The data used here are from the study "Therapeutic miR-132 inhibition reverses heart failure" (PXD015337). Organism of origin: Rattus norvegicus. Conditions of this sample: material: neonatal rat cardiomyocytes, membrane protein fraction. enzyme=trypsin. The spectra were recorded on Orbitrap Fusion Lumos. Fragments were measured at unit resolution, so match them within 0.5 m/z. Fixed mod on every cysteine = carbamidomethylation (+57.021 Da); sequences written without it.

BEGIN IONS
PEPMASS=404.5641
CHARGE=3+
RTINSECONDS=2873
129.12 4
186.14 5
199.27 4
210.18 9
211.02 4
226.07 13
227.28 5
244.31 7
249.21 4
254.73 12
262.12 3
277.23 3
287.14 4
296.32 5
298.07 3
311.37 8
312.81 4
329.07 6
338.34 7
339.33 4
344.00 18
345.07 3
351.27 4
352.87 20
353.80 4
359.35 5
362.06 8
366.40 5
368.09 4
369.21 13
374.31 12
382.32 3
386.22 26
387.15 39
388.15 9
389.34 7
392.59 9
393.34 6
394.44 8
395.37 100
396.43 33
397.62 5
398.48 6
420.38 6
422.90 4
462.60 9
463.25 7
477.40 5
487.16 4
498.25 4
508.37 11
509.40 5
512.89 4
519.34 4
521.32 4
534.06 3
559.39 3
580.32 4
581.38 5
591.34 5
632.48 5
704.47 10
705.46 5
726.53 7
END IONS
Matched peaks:
m/z 338.34: y2
m/z 395.37: y3
m/z 508.37: y4
m/z 254.73: y4++
m/z 311.37: y5++
m/z 296.32: b5++
m/z 704.47: b6
m/z 352.87: b6++
m/z 344.00: b6-H2O++
m/z 396.43: y3 isotope
m/z 705.46: b6 isotope
Candidate sequences:
1) GKYLELLGYR: very high, 99%
PTMs: none; Formula: C57H90N14O15; Theoretical neutral mass: 1210.6710 Da; Explained intensity: 40%; Bonds covered: 4 of 9; Taxon: Rattus norvegicus; Precursor neutral mass: 1210.670 Da